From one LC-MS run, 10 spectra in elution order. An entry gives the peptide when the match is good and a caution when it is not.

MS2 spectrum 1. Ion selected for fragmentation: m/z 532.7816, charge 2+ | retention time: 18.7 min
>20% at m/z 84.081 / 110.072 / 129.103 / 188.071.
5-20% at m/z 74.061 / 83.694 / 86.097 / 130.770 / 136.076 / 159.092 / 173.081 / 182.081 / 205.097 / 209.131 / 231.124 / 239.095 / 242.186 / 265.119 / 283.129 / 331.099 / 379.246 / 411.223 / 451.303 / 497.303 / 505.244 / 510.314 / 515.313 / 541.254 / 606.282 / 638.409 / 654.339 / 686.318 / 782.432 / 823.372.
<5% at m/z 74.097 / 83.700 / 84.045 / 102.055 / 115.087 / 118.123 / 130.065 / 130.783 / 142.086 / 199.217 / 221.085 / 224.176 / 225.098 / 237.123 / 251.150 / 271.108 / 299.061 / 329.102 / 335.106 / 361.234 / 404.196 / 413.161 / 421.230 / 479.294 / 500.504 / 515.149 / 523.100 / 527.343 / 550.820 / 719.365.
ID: KLHSGMKTY (prob. 99%)
PTMs: none
Formula: C47H77N13O13S
Matched intensity: 41%
Protein match: Zinc finger and BTB domain-containing protein 16 (ZBTB16, Q05516)
Protein positions: 424-432
Taxon: Homo sapiens
Residues the ladder does not order: K1-L2, S4-M6
Fragment ions:
- 74.061: immonium T
- 84.081: immonium K-17
- 86.097: immonium L/I
- 110.072: immonium H
- 136.076: immonium Y
- 182.081: y1
- 224.176: b2-18
- 242.186: b2
- 265.119: y2-18
- 283.129: y2
- 361.234: b3-18
- 379.246: b3
- 404.196: internal-SGMK
- 411.223: y3
- 413.161: internal-HSGM
- 654.339: b6
- 686.318: y6
- 782.432: b7
- 823.372: y7

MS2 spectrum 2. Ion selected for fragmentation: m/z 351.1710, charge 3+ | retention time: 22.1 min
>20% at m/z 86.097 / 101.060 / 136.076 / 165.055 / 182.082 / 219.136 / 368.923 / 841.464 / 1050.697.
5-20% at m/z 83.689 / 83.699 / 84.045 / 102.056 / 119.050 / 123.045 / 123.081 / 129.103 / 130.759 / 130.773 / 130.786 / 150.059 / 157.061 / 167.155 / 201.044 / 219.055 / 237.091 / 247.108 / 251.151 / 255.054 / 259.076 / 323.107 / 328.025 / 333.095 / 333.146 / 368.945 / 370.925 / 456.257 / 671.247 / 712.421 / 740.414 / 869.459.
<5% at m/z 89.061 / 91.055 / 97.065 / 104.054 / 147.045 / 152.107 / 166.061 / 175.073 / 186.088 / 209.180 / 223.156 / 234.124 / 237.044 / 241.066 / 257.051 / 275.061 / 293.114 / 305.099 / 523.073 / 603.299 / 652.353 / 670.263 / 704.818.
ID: ILHQEGHSM (prob. 85%)
PTMs: none
Formula: C44H70N14O14S
Matched intensity: 17%
Protein match: U4/U6 small nuclear ribonucleoprotein Prp4 (PRPF4, O43172)
Protein positions: 358-366
Taxon: Homo sapiens
Residues the ladder does not order: I1-H7
Fragment ions:
- 84.045: immonium E-18
- 86.097: immonium L/I
- 102.056: immonium E
- 104.054: immonium M
- 150.059: y1
- 237.091: y2
- 670.263: y6-18
- 671.247: y6-17

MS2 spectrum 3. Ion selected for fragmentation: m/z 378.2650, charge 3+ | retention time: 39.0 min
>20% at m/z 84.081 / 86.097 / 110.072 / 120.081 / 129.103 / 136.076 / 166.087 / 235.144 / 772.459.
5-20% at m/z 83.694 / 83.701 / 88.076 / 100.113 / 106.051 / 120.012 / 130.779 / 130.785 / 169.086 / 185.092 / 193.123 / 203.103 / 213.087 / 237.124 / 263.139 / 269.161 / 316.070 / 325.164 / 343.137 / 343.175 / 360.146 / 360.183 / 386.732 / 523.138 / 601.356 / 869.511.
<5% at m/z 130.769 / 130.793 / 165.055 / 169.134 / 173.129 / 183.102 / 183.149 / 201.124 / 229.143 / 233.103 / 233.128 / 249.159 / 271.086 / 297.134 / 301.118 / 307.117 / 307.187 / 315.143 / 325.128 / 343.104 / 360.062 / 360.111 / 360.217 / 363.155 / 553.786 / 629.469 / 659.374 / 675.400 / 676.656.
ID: VYLKKLKKL (prob. 70%)
Fragment ions:
- 84.081: immonium K-17
- 86.097: immonium L/I
- 136.076: immonium Y
- 235.144: a2
- 263.139: b2
- 629.469: y5

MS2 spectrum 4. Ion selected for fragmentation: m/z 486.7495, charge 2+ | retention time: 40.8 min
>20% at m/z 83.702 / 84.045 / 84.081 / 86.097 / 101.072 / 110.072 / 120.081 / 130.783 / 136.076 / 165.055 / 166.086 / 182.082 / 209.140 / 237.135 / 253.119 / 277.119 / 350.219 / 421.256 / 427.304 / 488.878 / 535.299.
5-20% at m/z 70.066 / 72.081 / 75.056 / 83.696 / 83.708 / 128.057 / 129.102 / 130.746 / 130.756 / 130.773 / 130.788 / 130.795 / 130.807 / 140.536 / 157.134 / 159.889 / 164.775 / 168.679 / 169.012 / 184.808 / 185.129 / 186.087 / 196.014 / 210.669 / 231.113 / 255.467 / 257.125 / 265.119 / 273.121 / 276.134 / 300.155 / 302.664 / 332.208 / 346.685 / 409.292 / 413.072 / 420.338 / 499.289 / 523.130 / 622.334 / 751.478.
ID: HVIANSGQF (prob. 99%)
PTMs: none
Formula: C43H65N13O13
Matched intensity: 41%
Protein match: Nck-associated protein 1-like (NCKAP1L, P55160)
Protein positions: 328-336
Taxon: Homo sapiens
Residues the ladder does not order: H1-V2, G7-Q8
Fragment ions:
- 72.081: immonium V
- 84.045: immonium Q-17
- 86.097: immonium L/I
- 101.072: immonium Q
- 110.072: immonium H
- 120.081: immonium F
- 166.086: y1
- 209.140: a2
- 237.135: b2
- 273.121: internal-ANS
- 276.134: y2-18
- 277.119: y2-17
- 302.664: b6-18^2
- 332.208: b3-18
- 350.219: b3
- 421.256: b4
- 535.299: b5
- 622.334: b6

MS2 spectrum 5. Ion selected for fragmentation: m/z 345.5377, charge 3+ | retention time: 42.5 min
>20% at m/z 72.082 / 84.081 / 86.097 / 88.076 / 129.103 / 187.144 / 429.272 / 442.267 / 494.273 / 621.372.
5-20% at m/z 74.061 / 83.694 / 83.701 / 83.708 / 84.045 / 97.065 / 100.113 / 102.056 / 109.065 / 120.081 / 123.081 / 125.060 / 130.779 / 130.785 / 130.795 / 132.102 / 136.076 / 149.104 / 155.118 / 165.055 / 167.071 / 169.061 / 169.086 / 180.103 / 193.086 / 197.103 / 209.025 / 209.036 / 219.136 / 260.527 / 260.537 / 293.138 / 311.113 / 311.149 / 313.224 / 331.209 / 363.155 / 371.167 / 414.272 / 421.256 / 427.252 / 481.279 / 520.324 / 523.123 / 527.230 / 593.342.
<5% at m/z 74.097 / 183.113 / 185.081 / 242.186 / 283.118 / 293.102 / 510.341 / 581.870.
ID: KLAEVGRVY (prob. 98%)
PTMs: none
Formula: C47H79N13O13
Matched intensity: 42%
Protein match: Integrin alpha-IIb (ITGA2B, P08514)
Protein positions: 352-360
Taxon: Homo sapiens
Residues the ladder does not order: K1-L2, G6-Y9
Fragment ions:
- 72.082: immonium V
- 84.045: immonium E-18
- 84.081: immonium K-17
- 86.097: immonium L/I
- 102.056: immonium E
- 136.076: immonium Y
- 242.186: b2
- 313.224: b3
- 414.272: a4
- 442.267: b4
- 494.273: y4
- 593.342: y5

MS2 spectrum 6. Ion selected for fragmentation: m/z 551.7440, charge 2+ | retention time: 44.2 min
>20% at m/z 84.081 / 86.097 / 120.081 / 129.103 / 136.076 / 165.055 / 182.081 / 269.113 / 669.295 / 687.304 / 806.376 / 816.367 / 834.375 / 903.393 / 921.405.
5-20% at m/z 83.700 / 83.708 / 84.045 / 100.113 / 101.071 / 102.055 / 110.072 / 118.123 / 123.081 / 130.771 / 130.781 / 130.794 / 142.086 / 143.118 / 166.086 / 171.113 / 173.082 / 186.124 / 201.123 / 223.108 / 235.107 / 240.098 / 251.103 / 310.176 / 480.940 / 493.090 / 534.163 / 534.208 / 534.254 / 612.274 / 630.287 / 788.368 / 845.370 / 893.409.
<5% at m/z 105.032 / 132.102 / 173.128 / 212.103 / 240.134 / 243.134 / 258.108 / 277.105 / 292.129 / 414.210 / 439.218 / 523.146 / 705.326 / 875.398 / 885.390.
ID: EQRESGFSY (prob. 99%)
PTMs: none
Formula: C47H67N13O18
Matched intensity: 60%
Protein match: Nuclear pore complex protein Nup153 (NUP153, P49790)
Protein positions: 419-427
Taxon: Homo sapiens
Residues the ladder does not order: E1-Q2, E4-S5
Fragment ions:
- 84.045: immonium E-18
- 101.071: immonium Q
- 102.055: a1
- 120.081: immonium F
- 136.076: immonium Y
- 182.081: y1
- 235.107: internal-FS
- 240.098: b2-18
- 251.103: y2-18
- 258.108: b2
- 269.113: y2
- 292.129: internal-SGF
- 414.210: b3
- 612.274: b5-18
- 630.287: b5
- 669.295: b6-18
- 687.304: b6
- 806.376: a7
- 816.367: b7-18
- 834.375: b7
- 845.370: y7
- 893.409: a8
- 903.393: b8-18
- 921.405: b8

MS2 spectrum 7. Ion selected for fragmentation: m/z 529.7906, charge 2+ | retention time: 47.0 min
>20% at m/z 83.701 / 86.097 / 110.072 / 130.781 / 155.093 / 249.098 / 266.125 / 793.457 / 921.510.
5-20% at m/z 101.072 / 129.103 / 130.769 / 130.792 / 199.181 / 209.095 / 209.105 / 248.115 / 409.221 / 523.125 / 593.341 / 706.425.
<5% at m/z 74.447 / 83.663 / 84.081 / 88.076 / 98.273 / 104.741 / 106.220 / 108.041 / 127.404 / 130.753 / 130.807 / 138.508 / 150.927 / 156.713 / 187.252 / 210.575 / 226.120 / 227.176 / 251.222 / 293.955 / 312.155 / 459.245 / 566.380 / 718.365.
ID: HQSLAIARY (prob. 99%)
PTMs: none
Formula: C47H75N15O13
Matched intensity: 62%
Protein match: Hematopoietic prostaglandin D synthase (HPGDS, O60760)
Protein positions: 62-70
Taxon: Homo sapiens
Residues the ladder does not order: A5-I6, A7-Y9
Fragment ions:
- 86.097: immonium L/I
- 101.072: immonium Q
- 110.072: immonium H
- 248.115: b2-18
- 249.098: b2-17
- 266.125: b2
- 409.221: y3
- 593.341: y5
- 706.425: y6
- 793.457: y7
- 921.510: y8

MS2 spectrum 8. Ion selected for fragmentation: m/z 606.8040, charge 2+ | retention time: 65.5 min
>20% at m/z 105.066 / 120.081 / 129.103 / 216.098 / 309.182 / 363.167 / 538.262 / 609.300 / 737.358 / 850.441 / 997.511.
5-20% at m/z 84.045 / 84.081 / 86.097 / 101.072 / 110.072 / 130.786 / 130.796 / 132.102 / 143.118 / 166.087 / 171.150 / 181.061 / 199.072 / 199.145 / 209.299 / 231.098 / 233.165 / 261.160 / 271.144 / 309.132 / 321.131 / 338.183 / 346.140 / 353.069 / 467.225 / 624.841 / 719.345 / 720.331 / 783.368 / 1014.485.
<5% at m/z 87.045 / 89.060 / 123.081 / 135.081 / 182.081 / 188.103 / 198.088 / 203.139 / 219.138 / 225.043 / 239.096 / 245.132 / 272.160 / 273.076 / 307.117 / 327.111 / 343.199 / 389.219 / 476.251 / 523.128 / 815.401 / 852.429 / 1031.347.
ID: SQFLQAAERY (prob. 99%)
PTMs: none
Formula: C54H81N15O17
Matched intensity: 63%
Protein match: Transgelin-2 (TAGLN2, P37802)
Protein positions: 94-103
Taxon: Homo sapiens
Residues the ladder does not order: S1-Q2
Fragment ions:
- 84.045: immonium E-18
- 86.097: immonium L/I
- 101.072: immonium Q
- 120.081: immonium F
- 182.081: y1
- 188.103: a2
- 198.088: b2-18
- 199.072: b2-17
- 216.098: b2
- 233.165: internal-FL-28
- 261.160: internal-FL
- 338.183: y2
- 346.140: b3-17
- 363.167: b3
- 389.219: internal-QFL
- 467.225: y3
- 476.251: b4
- 538.262: y4
- 609.300: y5
- 719.345: y6-18
- 720.331: y6-17
- 737.358: y6
- 850.441: y7
- 997.511: y8

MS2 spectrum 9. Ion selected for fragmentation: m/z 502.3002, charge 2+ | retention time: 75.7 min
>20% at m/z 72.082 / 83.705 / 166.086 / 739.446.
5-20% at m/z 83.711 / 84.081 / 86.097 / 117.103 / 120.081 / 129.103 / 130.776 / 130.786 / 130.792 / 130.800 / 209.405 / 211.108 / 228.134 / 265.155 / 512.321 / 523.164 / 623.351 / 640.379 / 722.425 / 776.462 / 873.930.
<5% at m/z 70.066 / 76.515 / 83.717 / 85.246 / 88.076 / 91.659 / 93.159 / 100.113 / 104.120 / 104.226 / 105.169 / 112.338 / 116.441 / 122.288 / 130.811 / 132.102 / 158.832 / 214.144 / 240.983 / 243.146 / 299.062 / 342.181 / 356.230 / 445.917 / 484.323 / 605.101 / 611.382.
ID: VQNKLGVVF (prob. 99%)
PTMs: none
Formula: C47H78N12O12
Matched intensity: 58%
Protein match: Phosphatidylinositol 3,4,5-trisphosphate 5-phosphatase 2 (INPPL1, O15357)
Protein positions: 373-381
Taxon: Homo sapiens
Residues the ladder does not order: V1-Q2, K4-G6
Fragment ions:
- 72.082: immonium V
- 84.081: immonium K-17
- 86.097: immonium L/I
- 120.081: immonium F
- 166.086: y1
- 211.108: b2-17
- 228.134: b2
- 243.146: internal-NK
- 265.155: y2
- 342.181: b3
- 356.230: internal-NKL
- 623.351: b6-17
- 640.379: b6
- 722.425: b7-17
- 739.446: b7
- 776.462: y7

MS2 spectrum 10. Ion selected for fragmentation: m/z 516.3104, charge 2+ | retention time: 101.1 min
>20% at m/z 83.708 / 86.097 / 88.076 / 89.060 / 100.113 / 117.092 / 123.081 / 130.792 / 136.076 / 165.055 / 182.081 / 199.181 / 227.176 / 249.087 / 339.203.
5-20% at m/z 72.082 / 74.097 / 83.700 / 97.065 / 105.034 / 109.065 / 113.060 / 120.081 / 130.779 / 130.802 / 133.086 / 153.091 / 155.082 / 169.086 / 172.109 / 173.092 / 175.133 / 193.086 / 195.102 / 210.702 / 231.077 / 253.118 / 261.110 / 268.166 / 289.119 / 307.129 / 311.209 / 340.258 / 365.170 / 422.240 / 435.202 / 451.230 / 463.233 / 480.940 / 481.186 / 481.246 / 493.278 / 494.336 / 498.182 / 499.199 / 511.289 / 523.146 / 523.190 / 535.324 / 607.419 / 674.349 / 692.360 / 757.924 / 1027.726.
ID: LLIPGLATAY (prob. 99%)
PTMs: none
Formula: C50H82N10O13
Matched intensity: 34%
Protein match: NADH dehydrogenase [ubiquinone] 1 alpha subcomplex subunit 1 (NDUFA1, O15239)
Protein positions: 16-25
Taxon: Homo sapiens
Residues the ladder does not order: P4-G5, A7-T8
Fragment ions:
- 86.097: immonium L/I
- 136.076: immonium Y
- 182.081: y1
- 199.181: a2
- 227.176: b2
- 253.118: y2
- 268.166: internal-IPG
- 339.203: internal-PGLA
- 340.258: b3
- 494.336: b5
- 511.289: internal-PGLATA
- 607.419: b6
- 674.349: y7-18
- 692.360: y7

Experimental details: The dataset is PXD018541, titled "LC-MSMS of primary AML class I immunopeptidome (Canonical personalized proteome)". Species: Homo sapiens. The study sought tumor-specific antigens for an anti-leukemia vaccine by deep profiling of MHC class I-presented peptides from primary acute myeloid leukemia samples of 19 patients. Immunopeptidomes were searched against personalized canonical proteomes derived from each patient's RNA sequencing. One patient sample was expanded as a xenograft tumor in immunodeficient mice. Conditions of this sample: material: leukemic blasts; clinical group: acute myeloid leukemia; extract: MHC class I peptides. Undigested sample; no protease applied. Which instrument? Q Exactive HF.